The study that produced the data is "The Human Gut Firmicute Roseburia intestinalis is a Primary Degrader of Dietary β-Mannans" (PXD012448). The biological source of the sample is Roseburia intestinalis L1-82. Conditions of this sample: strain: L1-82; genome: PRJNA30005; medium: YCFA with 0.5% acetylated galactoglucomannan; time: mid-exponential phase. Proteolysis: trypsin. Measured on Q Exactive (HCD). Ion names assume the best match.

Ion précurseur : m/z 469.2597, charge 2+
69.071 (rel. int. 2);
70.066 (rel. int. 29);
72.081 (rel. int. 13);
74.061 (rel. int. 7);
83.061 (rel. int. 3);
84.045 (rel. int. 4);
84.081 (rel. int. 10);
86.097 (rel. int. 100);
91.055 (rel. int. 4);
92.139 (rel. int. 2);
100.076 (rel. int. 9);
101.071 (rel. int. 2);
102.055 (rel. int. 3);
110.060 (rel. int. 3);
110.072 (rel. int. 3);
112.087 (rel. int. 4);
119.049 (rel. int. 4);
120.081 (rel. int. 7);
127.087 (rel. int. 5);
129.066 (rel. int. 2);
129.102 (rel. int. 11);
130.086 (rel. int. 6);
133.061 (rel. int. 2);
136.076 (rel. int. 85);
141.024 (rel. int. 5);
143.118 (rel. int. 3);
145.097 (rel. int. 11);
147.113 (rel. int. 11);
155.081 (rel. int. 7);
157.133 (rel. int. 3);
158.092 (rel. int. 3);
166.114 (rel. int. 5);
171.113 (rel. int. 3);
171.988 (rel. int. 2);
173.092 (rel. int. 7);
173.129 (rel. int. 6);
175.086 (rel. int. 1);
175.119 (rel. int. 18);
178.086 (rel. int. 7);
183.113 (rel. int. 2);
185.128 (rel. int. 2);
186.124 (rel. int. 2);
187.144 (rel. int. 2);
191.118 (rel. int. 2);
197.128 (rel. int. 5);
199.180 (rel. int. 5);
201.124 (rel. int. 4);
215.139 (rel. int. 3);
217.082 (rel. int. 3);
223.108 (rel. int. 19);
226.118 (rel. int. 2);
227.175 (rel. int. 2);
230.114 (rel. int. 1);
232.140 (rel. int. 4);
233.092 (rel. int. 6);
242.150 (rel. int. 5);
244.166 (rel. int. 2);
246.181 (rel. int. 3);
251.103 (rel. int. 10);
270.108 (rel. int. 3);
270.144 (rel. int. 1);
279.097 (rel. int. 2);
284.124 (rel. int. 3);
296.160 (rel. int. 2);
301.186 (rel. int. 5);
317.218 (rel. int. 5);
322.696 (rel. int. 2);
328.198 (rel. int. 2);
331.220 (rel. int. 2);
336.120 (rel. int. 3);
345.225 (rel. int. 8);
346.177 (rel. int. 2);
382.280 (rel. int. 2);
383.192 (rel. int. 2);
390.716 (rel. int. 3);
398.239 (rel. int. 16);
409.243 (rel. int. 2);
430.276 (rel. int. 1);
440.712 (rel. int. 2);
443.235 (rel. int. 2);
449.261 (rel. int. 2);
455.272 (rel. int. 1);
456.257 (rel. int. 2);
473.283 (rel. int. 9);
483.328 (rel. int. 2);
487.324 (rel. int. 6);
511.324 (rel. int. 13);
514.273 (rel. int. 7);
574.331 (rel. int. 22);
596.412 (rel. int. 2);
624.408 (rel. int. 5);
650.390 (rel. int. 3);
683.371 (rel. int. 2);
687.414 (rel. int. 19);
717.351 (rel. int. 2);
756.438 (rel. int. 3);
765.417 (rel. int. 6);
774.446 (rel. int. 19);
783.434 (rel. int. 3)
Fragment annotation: Imm-T = 74.061 | Imm-Q-NH3 = 84.045 | Imm-L/I = 86.097 | Imm-Q = 101.071 | Imm-R-NH3 = 112.087 | Imm-Y = 136.076 | int. GL-CO = 143.118 | y(1)-NH3 = 158.092 | int. GL = 171.113 | int. SL-CO = 173.129 | y(1) = 175.119 | int. SL-H2O = 183.113 | int. LT-CO = 187.144 | int. LT-H2O = 197.128 | int. SL = 201.124 | int. LT = 215.139 | a(2) = 223.108 | int. TQ = 230.114 | b(2)-H2O = 233.092 | b(2) = 251.103 | y(3)-NH3 = 328.198 | y(3) = 345.225 | b(3)-H2O = 346.177 | y(4)-H2O = 455.272 | y(4)-NH3 = 456.257 | y(4) = 473.283 | y(5) = 574.331 | y(6) = 687.414 | y(7)-H2O = 756.438 | y(7) = 774.446
Rank 1: YSLTQGLR
Confidence: confident, 99%
Not ruled out: none found
Mods: none; Formula: C41H68N12O13; Share of listed intensity explained: 54%; Precursor neutral mass: 936.505 Da; Order taken from the database: G6-L7